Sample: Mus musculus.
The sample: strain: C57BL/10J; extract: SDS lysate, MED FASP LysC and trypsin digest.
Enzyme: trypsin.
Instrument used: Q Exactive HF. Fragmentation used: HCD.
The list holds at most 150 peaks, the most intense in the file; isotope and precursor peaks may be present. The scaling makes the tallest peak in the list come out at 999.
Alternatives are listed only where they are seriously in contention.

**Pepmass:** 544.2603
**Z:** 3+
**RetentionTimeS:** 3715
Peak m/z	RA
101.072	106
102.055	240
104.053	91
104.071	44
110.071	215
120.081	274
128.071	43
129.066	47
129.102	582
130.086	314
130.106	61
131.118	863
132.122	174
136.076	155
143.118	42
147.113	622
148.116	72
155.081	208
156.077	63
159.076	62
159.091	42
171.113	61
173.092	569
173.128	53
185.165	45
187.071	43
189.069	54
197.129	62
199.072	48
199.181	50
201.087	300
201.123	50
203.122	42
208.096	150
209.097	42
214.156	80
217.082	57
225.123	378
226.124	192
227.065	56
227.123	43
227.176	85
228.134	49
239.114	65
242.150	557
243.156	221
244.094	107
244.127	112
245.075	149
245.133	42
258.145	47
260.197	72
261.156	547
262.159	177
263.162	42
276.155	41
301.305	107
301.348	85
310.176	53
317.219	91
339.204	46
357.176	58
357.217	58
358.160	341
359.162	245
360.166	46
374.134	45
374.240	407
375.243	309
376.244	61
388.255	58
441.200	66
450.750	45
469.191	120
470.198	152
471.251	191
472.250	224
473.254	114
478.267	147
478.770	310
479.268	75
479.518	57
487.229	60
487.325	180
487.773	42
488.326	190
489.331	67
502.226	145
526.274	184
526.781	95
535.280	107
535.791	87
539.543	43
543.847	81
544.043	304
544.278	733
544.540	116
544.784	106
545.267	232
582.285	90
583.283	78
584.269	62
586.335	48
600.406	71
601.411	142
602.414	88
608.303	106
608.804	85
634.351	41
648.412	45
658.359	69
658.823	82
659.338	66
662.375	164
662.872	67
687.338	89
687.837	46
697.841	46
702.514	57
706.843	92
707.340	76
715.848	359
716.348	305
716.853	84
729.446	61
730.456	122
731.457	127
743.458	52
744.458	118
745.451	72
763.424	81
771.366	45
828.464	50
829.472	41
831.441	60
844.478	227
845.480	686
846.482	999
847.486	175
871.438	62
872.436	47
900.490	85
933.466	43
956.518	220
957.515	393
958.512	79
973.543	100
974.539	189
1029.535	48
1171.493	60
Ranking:
1) AEGGTGEEHDLFAGLK (secure, 99%)
Calculated monoisotopic mass: 1629.7635 Da; Precursor mass error: -2.7 ppm; Matched intensity: 27%; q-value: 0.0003; Protein: Zinc finger SWIM domain-containing protein 8 (Zswim8, Q3UHH1); Observed mass: 1629.759 Da
Peak labels:
mz,ion
147.113,y(1)+
129.102,y(1)-H2O+
173.092,a(2)+
242.150,AGL internal
715.848,y(14)++
130.086,y(1)-NH3+
716.348,y(14)++ isotope
201.087,b(2)+
120.081,immonium F
102.055,immonium E
243.156,AGL internal isotope
110.071,immonium H
244.094,EGG internal
608.303,y(11)++
706.843,y(14)-H2O++
317.219,y(3)+
687.338,y(13)++
608.804,y(11)++ isotope
900.490,y(8)+
716.853,y(14)++ 2nd isotope
658.823,y(12)++
707.340,y(14)-H2O++ isotope
260.197,y(2)+
148.116,y(1)+ isotope
130.106,y(1)-H2O+ isotope
388.255,y(4)+
1029.535,y(9)+
687.837,y(13)++ isotope
648.412,y(6)+
450.750,y(8)++
771.366,y(15)-H2O++